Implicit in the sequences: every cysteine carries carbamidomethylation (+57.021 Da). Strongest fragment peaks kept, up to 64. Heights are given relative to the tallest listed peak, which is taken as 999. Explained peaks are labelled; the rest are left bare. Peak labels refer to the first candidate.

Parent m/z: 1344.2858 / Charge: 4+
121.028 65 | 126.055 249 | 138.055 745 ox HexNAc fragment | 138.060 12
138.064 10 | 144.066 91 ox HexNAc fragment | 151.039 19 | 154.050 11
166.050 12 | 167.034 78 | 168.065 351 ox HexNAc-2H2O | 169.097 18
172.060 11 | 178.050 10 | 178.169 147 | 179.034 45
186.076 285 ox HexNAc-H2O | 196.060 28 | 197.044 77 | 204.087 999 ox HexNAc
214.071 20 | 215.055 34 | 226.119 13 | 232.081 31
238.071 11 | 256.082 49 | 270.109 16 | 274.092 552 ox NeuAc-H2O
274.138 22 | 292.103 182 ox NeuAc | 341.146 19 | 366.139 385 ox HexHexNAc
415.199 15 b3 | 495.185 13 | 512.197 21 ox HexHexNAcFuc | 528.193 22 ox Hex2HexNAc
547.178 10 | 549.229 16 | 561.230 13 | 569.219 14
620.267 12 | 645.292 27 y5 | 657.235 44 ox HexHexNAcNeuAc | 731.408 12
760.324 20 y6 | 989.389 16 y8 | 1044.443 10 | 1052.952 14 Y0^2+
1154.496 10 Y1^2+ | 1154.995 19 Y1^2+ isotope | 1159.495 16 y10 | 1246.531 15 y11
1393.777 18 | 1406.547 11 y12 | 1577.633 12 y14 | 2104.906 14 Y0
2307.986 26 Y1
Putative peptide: LDWLGNCSGLNDDSYGYR plus an N-glycan near 3268 Da; its composition is open, taking the precursor as the M+1 isotope peak
Assignment confidence: 90%
Observed mass: 5373.114 Da

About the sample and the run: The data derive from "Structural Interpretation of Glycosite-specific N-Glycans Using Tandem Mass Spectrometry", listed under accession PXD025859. Conditions of this sample: organism: Mus musculus; material: brain; treatment: untreated; extract: C18 desalting, MAX then HILIC glycopeptide enrichment. The protease here was trypsin. Instrument: Orbitrap Fusion Lumos, HCD.